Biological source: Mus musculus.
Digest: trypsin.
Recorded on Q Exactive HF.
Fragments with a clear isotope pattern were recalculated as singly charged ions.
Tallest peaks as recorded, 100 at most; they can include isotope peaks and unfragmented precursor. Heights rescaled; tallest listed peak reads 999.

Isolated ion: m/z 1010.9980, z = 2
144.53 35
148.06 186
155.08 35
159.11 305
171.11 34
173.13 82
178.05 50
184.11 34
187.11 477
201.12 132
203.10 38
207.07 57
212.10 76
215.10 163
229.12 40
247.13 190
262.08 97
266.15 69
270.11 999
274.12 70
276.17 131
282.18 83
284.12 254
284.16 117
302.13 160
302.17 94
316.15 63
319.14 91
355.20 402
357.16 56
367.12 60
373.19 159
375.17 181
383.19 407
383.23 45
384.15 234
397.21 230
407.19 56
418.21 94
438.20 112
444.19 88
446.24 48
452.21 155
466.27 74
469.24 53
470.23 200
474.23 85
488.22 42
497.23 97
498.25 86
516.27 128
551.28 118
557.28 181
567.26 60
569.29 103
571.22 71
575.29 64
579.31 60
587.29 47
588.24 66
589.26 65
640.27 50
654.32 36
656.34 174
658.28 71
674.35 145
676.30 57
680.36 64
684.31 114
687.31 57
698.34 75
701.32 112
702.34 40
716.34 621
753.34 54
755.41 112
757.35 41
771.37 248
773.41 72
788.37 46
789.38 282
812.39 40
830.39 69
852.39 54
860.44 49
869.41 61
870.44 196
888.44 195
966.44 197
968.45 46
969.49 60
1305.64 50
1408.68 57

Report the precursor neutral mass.
Using (m/z − 1.00728) × 2, the mass is 2019.981 Da.

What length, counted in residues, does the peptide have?
The peptide is 19 residues long.

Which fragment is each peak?
270.11 -> internal PGD; 716.34 -> y7; 187.11 -> a2; 383.19 -> internal PGDI; 789.38 -> b7; 284.12 -> b3-H2O; 771.37 -> b7-H2O; 384.15 -> internal NPGD; 397.21 -> b4-H2O; 470.23 -> internal PGDIS; 870.44 -> b8-H2O; 888.44 -> b8; 247.13 -> y2; 148.06 -> y1; 375.17 -> internal LTC[+57.0215]; 215.10 -> b2; 302.13 -> b3; 373.19 -> internal C[+57.0215]LV; 516.27 -> b5; 569.29 -> internal PGDISV; 418.21 -> internal VGFN; 319.14 -> internal GFN; 498.25 -> b5-H2O; 474.23 -> internal TC[+57.0215]LV; 698.34 -> y7-H2O; 658.28 -> b6-H2O; 830.39 -> y8; 316.15 -> y3-H2O; 969.49 -> b9-H2O; 676.30 -> b6; 357.16 -> internal LTC[+57.0215]-H2O; 1305.64 -> b12; 229.12 -> y2-H2O

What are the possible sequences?
DVSLTC[+57.0215]LVVGFNPGDISVE
Confidence: near certain
Alternative assignments: -

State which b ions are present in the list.
b2, b3, b5, b6, b7, b8 and b12.

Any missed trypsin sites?
The peptide contains none.

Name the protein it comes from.
Immunoglobulin heavy constant gamma 2B (Ighg2b, P01867), residues 250 to 268; number of other genes with the same peptide: 3.

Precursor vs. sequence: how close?
The calculated m/z is 1010.9984, so the error is -0.4 ppm.